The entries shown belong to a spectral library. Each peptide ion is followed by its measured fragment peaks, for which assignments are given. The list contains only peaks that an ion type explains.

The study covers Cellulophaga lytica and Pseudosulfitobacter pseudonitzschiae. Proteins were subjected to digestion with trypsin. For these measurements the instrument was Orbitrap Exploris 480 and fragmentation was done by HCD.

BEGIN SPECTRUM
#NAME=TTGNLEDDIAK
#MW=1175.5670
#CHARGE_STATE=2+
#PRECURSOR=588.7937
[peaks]
129.10, 42 <y1-H2O>
130.09, 49 <y1-NH3>
147.11, 30 <y1>
175.11, 44 <a2>
200.14, 100 <y2-H2O>
203.10, 33 <b2>
218.15, 16 <y2>
285.16, 29 <internal GNL>
561.29, 26 <y5>
803.41, 19 <y7>
974.48, 76 <y9>
END SPECTRUM
Match confidence: 99%

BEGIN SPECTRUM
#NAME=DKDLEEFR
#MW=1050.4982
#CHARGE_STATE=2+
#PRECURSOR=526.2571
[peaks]
120.08, 16 <immonium F>
175.12, 7 <y1>
226.12, 21 <b2-H2O>
244.13, 9 <b2>
322.19, 16 <y2>
359.16, 15 <b3>
451.23, 12 <y3>
468.74, 17 <y7 2+>
517.25, 9 <p-H2O 2+>
580.27, 27 <y4>
693.36, 43 <y5>
808.38, 100 <y6>
END SPECTRUM
Match confidence: 99%